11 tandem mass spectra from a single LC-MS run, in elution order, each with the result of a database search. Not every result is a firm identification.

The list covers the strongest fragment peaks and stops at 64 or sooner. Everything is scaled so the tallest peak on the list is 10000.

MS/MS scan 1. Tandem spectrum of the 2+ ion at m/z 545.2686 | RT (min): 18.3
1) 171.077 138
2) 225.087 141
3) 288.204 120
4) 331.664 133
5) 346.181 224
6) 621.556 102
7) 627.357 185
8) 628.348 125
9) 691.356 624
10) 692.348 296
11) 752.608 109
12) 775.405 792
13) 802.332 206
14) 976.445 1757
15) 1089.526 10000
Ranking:
1) AQDSREDRL (tentative, 60%)
Labelled peaks: {"288.204": "y2", "775.405": "y6", "802.332": "b7", "1089.526": "prec"}

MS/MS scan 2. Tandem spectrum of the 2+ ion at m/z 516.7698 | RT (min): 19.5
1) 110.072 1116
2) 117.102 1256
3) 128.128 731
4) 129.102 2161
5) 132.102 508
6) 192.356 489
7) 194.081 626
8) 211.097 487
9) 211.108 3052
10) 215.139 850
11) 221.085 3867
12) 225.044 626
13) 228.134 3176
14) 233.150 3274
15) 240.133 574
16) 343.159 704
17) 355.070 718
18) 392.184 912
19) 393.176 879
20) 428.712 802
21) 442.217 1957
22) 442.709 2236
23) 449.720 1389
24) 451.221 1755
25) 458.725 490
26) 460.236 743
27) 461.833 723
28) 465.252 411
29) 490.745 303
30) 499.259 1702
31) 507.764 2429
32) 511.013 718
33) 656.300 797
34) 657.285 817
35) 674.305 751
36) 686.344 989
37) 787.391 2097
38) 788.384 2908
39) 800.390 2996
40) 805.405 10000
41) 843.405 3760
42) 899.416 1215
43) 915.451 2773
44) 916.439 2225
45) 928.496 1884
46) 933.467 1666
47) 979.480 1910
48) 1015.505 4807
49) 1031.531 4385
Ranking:
1) VQDKNTNTL (fairly confident, 95%)
Modified residues: none
Matched intensity: 54%
Bond coverage: 6 of 8
Labelled peaks: {"132.102": "y1", "233.150": "y2", "805.405": "y7", "933.467": "y8", "228.134": "b2", "343.159": "b3", "686.344": "b6", "800.390": "b7", "451.221": "b8 2+", "215.139": "y2-H2O", "787.391": "y7-H2O", "788.384": "y7-NH3", "915.451": "y8-H2O", "916.439": "y8-NH3", "458.725": "y8-NH3 2+", "211.108": "b2-NH3", "392.184": "b7-NH3 2+", "442.217": "b8-H2O 2+", "442.709": "b8-NH3 2+", "507.764": "prec-H2O 2+"}

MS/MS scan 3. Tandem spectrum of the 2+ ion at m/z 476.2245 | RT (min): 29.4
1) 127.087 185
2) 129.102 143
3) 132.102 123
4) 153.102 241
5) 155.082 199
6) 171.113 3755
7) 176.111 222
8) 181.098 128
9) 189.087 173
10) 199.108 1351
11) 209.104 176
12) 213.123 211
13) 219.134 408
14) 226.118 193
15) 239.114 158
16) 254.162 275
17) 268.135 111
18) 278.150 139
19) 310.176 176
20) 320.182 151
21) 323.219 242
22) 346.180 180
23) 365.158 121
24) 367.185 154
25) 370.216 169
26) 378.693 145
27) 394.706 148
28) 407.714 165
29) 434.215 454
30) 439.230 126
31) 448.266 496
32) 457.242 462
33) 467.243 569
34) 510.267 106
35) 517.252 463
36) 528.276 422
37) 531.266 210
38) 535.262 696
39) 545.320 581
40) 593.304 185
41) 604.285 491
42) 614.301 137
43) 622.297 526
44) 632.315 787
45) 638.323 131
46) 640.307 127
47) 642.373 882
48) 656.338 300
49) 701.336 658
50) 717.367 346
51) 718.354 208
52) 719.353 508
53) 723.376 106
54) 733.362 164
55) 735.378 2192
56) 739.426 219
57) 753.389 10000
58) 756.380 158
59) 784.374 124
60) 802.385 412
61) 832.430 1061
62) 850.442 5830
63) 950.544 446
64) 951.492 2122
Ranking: not identified
Several fragments fit a peptide of similar m/z: TPPQAHTSL, 2+, precursor 476.25. Ions: y1 132.102, b2 199.108, y2 219.134, y3 320.182, y4 457.242, y5 528.276, b6 632.315, y6 656.338, b7 733.362, y7 753.389, y8 850.442

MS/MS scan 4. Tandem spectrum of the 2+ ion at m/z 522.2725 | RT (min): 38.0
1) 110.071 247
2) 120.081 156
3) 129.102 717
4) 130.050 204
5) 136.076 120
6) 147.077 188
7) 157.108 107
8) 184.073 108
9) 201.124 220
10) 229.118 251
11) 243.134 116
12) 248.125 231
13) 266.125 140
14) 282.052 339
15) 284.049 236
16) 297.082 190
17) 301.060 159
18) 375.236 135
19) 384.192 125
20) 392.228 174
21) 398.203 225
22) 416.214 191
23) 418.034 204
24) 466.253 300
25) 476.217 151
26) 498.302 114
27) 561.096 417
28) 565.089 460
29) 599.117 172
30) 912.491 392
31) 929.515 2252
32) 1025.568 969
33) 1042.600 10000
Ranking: no reliable match

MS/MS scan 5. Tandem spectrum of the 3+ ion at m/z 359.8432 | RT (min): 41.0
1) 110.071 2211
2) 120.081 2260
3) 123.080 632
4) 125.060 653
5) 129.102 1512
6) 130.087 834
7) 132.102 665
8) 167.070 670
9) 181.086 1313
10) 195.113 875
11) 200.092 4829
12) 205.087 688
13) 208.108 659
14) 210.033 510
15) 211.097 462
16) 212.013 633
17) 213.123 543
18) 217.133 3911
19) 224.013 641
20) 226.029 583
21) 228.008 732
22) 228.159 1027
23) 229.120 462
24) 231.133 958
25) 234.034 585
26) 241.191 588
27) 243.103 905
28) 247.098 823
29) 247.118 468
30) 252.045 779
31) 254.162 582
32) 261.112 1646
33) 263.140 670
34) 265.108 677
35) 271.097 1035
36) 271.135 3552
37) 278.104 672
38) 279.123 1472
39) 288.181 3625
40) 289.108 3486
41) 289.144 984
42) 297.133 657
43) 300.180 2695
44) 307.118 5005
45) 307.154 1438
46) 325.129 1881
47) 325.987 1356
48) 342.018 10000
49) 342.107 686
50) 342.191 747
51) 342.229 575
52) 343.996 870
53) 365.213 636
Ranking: unassigned

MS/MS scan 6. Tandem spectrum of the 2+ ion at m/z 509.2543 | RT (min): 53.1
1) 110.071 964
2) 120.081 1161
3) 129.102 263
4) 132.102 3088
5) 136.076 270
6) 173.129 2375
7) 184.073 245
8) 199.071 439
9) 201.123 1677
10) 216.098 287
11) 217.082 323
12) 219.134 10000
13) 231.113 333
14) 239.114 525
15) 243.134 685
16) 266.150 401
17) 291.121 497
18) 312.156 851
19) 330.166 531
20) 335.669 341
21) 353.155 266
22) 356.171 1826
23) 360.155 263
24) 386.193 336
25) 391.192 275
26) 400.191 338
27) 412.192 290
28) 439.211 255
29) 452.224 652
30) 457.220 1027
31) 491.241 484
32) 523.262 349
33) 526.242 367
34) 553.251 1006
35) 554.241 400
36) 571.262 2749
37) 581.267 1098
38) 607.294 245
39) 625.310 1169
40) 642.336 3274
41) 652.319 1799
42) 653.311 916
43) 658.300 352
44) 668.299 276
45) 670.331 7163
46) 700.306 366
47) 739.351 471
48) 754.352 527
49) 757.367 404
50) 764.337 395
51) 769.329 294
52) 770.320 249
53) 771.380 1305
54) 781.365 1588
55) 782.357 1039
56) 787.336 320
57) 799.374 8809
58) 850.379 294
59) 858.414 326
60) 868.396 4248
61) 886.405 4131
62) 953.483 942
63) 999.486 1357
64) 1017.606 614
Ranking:
1) FAHTNVESL (fairly confident, 95%)
Modified residues: none
Matched intensity: 76%
Bond coverage: 6 of 8
Labelled peaks: {"132.102": "y1", "219.134": "y2", "356.171": "b3", "457.220": "b4", "571.262": "b5", "670.331": "b6", "335.669": "b6 2+", "799.374": "b7", "400.191": "b7 2+", "886.405": "b8", "201.123": "y2-H2O", "330.166": "y3-H2O", "439.211": "b4-H2O", "553.251": "b5-H2O", "554.241": "b5-NH3", "652.319": "b6-H2O", "781.365": "b7-H2O", "868.396": "b8-H2O", "642.336": "a6", "771.380": "a7", "858.414": "a8", "199.071": "int(ES-H2O)", "216.098": "int(TN)", "217.082": "int(ES)", "239.114": "int(HT)", "353.155": "int(HTN)", "452.224": "int(HTNV)", "110.071": "immonium H", "120.081": "immonium F"}

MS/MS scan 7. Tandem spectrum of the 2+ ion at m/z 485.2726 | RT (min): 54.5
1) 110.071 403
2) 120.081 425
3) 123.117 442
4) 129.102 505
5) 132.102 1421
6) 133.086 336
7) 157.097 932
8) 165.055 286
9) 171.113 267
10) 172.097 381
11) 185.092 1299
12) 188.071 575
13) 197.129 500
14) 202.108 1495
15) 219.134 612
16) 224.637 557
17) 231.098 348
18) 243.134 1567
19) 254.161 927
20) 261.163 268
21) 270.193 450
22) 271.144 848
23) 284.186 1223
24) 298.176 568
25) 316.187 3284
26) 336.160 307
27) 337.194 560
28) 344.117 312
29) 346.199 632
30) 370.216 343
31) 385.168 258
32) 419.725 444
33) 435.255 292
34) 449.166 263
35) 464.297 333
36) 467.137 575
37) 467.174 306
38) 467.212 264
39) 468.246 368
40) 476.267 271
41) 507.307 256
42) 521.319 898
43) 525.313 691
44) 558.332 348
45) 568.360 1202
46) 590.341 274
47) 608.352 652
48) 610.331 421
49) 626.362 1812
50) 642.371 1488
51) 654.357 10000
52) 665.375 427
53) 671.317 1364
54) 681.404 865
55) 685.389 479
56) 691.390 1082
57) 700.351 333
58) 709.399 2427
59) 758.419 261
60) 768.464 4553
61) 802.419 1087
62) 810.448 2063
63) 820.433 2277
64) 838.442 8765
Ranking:
1) RLPPGSTEL (fairly confident, 90%)
Modified residues: none
Matched intensity: 36%
Bond coverage: 6 of 8
Labelled peaks: {"132.102": "y1", "700.351": "y7", "270.193": "b2", "464.297": "b4", "521.319": "b5", "261.163": "b5 2+", "608.352": "b6", "709.399": "b7", "838.442": "b8", "419.725": "b8 2+", "243.134": "y2-H2O", "590.341": "b6-H2O", "691.390": "b7-H2O", "346.199": "b7-H2O 2+", "820.433": "b8-H2O", "681.404": "a7", "810.448": "a8", "476.267": "prec-H2O 2+"}

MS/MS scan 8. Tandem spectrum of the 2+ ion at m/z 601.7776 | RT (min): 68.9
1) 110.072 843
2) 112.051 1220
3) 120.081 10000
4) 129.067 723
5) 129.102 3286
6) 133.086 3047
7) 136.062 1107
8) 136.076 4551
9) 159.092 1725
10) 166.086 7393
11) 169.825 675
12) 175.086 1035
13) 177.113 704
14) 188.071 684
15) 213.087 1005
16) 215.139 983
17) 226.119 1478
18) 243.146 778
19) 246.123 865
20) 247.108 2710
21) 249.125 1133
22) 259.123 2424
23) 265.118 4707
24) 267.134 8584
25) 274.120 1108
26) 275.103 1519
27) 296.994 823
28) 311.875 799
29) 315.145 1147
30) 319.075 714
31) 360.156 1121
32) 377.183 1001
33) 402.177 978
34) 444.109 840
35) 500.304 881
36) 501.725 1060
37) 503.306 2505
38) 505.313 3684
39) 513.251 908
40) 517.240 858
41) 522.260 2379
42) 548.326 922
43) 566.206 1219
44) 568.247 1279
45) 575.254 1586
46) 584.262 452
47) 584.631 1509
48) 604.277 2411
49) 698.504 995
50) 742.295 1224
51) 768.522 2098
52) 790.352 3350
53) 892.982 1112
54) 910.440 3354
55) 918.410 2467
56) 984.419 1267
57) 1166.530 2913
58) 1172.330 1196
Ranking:
1) QPQYQQYTF (leaning, 75%)
Labelled peaks: {"166.086": "y1", "267.134": "y2", "226.119": "b2", "517.240": "b4", "249.125": "y2-H2O", "918.410": "b7-H2O", "120.081": "immonium F", "136.076": "immonium Y"}

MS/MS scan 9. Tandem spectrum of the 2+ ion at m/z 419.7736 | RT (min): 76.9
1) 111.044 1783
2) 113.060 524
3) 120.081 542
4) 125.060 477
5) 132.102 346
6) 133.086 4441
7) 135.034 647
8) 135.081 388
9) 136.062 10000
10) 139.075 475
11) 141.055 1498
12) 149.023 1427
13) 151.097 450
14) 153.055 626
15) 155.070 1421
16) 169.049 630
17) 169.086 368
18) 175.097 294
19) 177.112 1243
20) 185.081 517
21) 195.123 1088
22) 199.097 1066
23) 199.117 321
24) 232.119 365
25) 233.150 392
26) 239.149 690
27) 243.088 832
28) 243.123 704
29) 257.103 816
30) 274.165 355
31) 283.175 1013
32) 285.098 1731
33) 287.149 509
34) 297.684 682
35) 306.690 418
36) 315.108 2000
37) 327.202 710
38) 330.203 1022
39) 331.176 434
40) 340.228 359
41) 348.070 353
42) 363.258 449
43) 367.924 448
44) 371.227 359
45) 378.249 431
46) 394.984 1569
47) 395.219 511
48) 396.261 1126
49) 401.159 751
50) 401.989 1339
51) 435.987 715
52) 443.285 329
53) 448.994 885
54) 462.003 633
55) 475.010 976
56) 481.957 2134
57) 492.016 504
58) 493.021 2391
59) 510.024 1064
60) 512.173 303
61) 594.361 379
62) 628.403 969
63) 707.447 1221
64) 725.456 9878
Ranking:
1) LPGKLPTL (fairly confident, 85%)
2) LGKPIPTL (doubtful, 10%)
Modified residues: none
Matched intensity: 23%
Bond coverage: 6 of 7
Labelled peaks (top candidate): {"132.102": "y1", "233.150": "y2", "330.203": "y3", "443.285": "y4", "628.403": "y6", "725.456": "y7", "396.261": "b4", "707.447": "b7", "378.249": "b4-H2O", "283.175": "int(PGK)", "594.361": "int(PGKLPT)"}

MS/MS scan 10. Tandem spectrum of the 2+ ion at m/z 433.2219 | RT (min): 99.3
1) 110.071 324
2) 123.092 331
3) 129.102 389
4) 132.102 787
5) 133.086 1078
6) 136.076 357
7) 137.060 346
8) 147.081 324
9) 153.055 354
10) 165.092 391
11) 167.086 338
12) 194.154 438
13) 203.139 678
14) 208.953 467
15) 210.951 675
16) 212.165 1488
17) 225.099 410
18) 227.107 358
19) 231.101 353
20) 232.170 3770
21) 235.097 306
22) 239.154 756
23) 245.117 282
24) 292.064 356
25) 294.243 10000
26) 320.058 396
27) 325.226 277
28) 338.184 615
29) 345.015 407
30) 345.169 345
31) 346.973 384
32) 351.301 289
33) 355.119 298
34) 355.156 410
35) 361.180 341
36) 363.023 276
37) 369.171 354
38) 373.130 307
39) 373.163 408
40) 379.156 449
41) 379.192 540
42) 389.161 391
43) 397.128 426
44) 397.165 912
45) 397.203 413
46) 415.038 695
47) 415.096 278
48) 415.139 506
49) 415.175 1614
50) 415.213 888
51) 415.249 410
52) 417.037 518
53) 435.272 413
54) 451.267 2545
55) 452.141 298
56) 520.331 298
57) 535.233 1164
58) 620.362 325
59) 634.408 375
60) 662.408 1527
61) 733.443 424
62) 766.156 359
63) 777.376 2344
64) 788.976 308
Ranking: no confident match

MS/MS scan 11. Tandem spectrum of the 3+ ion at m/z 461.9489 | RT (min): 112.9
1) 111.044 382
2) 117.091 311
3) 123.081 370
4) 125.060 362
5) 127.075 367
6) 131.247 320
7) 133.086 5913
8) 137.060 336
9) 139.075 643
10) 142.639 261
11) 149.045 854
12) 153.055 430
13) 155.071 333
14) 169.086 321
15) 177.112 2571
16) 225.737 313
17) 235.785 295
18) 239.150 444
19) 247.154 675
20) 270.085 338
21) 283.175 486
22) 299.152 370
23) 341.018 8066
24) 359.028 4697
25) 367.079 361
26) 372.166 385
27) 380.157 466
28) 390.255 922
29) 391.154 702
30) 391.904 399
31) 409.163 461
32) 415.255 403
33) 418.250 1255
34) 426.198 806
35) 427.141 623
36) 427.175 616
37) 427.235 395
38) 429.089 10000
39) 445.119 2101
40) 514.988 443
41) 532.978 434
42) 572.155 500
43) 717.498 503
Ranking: not identified

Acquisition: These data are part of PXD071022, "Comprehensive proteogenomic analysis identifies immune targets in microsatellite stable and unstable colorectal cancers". The biological material was derived from Homo sapiens. Conditions of this sample: material: primary tumor tissue (colon); clinical group: mucinous adenocarcinoma; extract: HLA class I peptides (W6/32 immunoprecipitation). Digestion: none; peptides measured without protease treatment. Acquired on Orbitrap Ascend.